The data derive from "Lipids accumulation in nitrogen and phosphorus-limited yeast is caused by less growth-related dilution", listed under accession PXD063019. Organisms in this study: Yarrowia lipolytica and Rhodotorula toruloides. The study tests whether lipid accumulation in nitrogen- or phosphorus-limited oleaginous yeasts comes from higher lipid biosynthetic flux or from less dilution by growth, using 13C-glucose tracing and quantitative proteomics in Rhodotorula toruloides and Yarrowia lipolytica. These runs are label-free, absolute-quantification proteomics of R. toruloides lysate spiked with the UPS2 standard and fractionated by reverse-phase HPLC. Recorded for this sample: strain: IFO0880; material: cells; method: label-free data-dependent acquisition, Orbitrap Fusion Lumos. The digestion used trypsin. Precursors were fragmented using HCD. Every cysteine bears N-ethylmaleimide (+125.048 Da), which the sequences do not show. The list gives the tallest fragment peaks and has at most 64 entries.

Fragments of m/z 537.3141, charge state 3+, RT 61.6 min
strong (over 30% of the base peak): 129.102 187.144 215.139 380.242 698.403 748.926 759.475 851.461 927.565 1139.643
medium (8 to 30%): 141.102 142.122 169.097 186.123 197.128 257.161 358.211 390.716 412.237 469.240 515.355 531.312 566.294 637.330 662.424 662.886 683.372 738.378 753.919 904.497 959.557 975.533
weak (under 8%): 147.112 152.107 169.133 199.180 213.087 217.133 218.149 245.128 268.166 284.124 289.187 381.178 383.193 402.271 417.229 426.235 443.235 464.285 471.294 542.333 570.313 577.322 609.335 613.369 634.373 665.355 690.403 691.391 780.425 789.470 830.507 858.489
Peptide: LTAGKPDPAPFLLAAK (prob. 0.99)
Formula: C76H124N18O20; Precursor error: -2.1 ppm; Matched intensity: 80%; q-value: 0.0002; Residues whose order the peaks leave open: P6-D7
What each peak is: 759.48 (y7+), 698.40 (y14++), 748.93 (y15++), 1139.64 (y11+), 380.24 (y7++), 187.14 (a2+), 129.10 (y1-H2O+), 215.14 (b2+), 927.57 (y9+), 851.46 (b9+), 186.12 (internal GK), 662.42 (y6+), 683.37 (b7+), 169.10 (internal PA), 358.21 (internal PFL), 662.89 (y13++), 515.36 (y5+), 141.10 (internal PA-CO), 197.13 (b2-H2O+), 390.72 (b8++), 531.31 (precursor-H2O+++), 257.16 (internal AGK), 147.11 (y1+), 284.12 (internal DPA), 634.37 (y12++), 542.33 (internal PFLLA), 417.23 (b9-H2O++), 471.29 (b5+), 426.24 (b9++), 613.37 (internal PFLLAA), 402.27 (y4+), 268.17 (b3-H2O+), 289.19 (y3+), 217.13 (internal PF-CO), 245.13 (internal PF), 665.36 (b7-H2O+), 464.29 (y9++), 381.18 (internal PDPA), 830.51 (y8+), 780.43 (b8+), 213.09 (internal PD), 218.15 (y2+)